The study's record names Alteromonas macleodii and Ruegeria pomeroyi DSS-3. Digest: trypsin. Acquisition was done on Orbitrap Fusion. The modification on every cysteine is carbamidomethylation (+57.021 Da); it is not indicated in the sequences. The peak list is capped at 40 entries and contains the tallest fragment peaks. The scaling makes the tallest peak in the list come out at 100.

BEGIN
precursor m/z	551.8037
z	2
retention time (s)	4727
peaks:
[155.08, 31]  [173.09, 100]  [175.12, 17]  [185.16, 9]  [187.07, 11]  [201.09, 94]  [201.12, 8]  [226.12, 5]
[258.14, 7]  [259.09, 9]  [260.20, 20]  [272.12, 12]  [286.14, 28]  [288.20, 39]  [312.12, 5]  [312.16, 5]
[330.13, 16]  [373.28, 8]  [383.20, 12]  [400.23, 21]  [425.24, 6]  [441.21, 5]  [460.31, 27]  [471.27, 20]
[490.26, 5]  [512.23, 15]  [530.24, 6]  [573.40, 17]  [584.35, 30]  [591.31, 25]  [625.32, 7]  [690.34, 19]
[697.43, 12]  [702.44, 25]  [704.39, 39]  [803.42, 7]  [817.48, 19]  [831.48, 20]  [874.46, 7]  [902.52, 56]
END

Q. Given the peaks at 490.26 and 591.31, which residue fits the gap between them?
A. For a gap of 101.05, the match is threonine (T), with residue mass 101.05.

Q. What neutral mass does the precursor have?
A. Neutral mass: 1101.593 Da; formula: (m/z − 1.00728) × 2.

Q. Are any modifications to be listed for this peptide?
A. None.

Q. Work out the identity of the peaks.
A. 175.12 -> y1 | 288.20 -> y2 | 490.26 -> y4 | 591.31 -> y5 | 704.39 -> y6 | 817.48 -> y7 | 187.07 -> b2 | 286.14 -> b3 | 258.14 -> a3

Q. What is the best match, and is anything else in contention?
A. ADVILTSDLR (90%)
Probably mixed in: AEAEEISILK (2+, m/z 551.80): 201.09 -> b2 | 260.20 -> y2 | 272.12 -> b3 | 373.28 -> y3 | 460.31 -> y4 | 573.40 -> y5 | 702.44 -> y6 | 831.48 -> y7 | 902.52 -> y8